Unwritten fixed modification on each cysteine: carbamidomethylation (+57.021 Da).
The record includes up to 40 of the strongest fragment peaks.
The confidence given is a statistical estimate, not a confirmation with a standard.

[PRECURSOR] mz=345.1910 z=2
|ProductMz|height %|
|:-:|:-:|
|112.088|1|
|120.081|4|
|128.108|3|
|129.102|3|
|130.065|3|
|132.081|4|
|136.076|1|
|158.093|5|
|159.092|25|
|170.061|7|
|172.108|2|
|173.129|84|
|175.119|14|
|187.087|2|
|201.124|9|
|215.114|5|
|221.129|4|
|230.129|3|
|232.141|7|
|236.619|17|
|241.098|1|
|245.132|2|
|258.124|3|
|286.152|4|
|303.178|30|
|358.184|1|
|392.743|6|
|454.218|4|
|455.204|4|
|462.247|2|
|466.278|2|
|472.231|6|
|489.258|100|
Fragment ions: 175.119 [y1 +R], 232.141 [y2 +G], 303.178 [y3 +A], 489.258 [y4 +W], 245.132 [y4(2+)], 201.124 [b2 +SL], 158.093 [y1-17], 215.114 [y2-17], 286.152 [y3-17], 472.231 [y4-17], 236.619 [y4-17(2+)], 173.129 [a2], 230.129 [WA-28 internal], 258.124 [WA internal], 112.088 [immonium R-17], 159.092 [immonium W]
Peptide call: SLWAGR, probability 0.90
Modifications: none
Elemental formula: C31H48N10O8
Calculated monoisotopic mass: 688.3657 Da
Mass error: +2.6 ppm
Cleavages seen: 4 of 5
From protein: GrpE protein homolog 2, mitochondrial (GRPEL2, Q8TAA5)
Residues: 5-10
Taxon: Homo sapiens
Measured neutral mass: 688.367 Da
Stretches of unproven order: S1-L2

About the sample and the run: This sample is of Homo sapiens origin. Peptides were generated by digestion with trypsin. The technique used to fragment the peptides was HCD.